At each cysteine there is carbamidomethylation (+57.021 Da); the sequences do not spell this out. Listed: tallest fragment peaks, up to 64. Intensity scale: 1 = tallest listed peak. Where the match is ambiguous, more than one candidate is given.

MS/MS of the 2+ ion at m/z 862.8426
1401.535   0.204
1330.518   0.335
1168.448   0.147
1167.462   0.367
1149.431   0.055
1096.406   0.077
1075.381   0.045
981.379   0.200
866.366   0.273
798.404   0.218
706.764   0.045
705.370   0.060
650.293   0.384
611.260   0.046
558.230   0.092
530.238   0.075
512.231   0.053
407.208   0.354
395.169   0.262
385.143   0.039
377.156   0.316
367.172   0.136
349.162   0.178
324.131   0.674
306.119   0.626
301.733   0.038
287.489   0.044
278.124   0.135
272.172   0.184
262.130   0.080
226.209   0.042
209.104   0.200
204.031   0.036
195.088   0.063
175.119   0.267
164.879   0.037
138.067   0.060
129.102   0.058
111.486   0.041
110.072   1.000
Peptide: EGHAYADDTDQDTMR 99%
Molecular formula: C68H101N21O30S
Monoisotopic mass: 1723.6744 Da
Precursor mass error: -2.2 ppm
Intensity explained: 80%
Bonds covered: 9 of 14
From protein: glutamate--tRNA ligase (NCU08894, Q1K698)
Precursor neutral mass: 1723.671 Da
Fragment annotation:
H immonium: 110.072
b3: 324.131
b3-H2O: 306.119
y5: 650.293
y10: 1167.462
y3: 407.208
y11: 1330.518
b4-H2O: 377.156
y7: 866.366
y1: 175.119
b4: 395.169
y12: 1401.535
y8: 981.379
HA internal: 209.104
a4: 367.172
b5: 558.230
y9: 1096.406
a5: 530.238
GH internal: 195.088
y10-H2O: 1149.431
b6-H2O: 611.260
b10: 1075.381

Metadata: Sample: Neurospora crassa. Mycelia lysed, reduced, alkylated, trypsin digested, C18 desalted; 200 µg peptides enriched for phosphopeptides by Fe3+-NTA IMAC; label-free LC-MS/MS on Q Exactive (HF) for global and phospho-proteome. The sample: strain: FGSC 2489; genotype: wild type; medium: Vogel's salts, pre-grown on 2% sucrose; treatment: D-galacturonic acid + L-rhamnose; dose: 1 mM each; time: 2 minute. The digest was prepared with trypsin.